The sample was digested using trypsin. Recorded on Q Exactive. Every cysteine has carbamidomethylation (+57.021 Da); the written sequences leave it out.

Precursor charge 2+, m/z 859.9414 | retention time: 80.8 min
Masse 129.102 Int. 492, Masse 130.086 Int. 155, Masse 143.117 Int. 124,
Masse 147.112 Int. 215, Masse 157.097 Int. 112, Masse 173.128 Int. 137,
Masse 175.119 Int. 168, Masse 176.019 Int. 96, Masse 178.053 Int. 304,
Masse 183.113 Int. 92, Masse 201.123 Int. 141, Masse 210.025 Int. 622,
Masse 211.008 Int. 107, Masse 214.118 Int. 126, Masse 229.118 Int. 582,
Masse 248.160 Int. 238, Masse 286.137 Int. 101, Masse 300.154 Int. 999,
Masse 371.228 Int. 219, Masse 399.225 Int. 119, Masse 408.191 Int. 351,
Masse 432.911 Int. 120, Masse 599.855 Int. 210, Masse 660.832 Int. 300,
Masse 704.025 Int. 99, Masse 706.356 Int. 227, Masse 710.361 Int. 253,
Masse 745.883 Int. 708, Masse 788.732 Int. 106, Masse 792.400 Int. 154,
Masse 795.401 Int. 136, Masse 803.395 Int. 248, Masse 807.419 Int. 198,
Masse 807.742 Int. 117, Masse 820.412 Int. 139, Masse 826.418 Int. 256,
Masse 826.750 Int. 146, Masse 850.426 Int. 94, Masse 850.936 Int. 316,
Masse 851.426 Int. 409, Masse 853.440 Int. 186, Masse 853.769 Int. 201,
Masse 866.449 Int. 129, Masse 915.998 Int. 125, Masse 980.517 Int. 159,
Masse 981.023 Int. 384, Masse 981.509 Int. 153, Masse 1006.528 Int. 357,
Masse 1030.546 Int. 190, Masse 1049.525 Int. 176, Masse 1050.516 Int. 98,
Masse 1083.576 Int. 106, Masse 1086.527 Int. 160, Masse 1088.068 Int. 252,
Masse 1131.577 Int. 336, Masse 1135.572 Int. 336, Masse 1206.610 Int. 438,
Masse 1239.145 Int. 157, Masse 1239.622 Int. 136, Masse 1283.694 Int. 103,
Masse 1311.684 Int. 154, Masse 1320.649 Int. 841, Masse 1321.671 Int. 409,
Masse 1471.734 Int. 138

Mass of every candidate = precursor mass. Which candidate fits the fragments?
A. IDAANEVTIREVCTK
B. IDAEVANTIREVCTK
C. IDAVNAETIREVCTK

(C)

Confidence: 99%
Identified fragments: {"129.10": "y(1)-H2O", "130.09": "y(1)-NH3", "147.11": "y(1)", "201.12": "a(2)", "214.12": "int VN", "229.12": "b(2)", "248.16": "y(2)", "286.14": "int DAV", "300.15": "b(3)", "371.23": "a(4)", "399.23": "b(4)", "408.19": "y(3)", "660.83": "y(11) 2+", "710.36": "y(12) 2+", "745.88": "y(13) 2+", "792.40": "y(6)", "803.40": "y(14) 2+", "850.94": "parent-H2O 2+", "851.43": "parent-NH3 2+", "1006.53": "y(8)", "1083.58": "b(10)", "1135.57": "y(9)", "1206.61": "y(10)", "1283.69": "a(12)", "1311.68": "b(12)", "1320.65": "y(11)"}